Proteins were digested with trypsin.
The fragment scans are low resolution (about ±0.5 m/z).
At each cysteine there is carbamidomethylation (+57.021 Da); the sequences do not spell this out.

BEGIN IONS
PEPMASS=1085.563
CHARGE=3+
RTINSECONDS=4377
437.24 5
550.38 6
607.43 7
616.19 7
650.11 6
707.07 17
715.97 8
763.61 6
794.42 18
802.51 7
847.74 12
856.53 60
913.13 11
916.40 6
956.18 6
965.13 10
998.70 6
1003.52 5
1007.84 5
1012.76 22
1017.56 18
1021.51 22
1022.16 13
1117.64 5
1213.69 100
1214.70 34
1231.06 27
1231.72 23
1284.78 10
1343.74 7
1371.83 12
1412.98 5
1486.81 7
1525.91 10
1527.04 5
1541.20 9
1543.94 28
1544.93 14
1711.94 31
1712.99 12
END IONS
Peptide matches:
* EVHISDLPPELLSLPQDSAPVTNWEQALR, high, 99%
Mods: none; Molecular formula: C145H228N38O47; Matched intensity: 85%; Bonds covered: 13 of 28; Measured neutral mass: 3253.667 Da
Assignments: 607.43 -> y10++, 616.19 -> b11++, 707.07 -> b13-H2O++, 715.97 -> b13++, 763.61 -> b14-H2O++, 794.42 -> b7, 802.51 -> y6, 847.74 -> y15-H2O++, 856.53 -> y15++, 913.13 -> y16++, 1012.76 -> b19-H2O++, 1017.56 -> y8, 1021.51 -> b19++, 1117.64 -> b10, 1213.69 -> y10, 1214.70 -> y10 isotope, 1231.06 -> y22++, 1284.78 -> y11, 1343.74 -> b12, 1371.83 -> y12, 1412.98 -> b13-H2O, 1486.81 -> y13, 1525.91 -> b14-H2O, 1527.04 -> b14-H2O isotope, 1541.20 -> b28++, 1543.94 -> b14, 1544.93 -> b14 isotope, 1711.94 -> y15, 1712.99 -> y15 isotope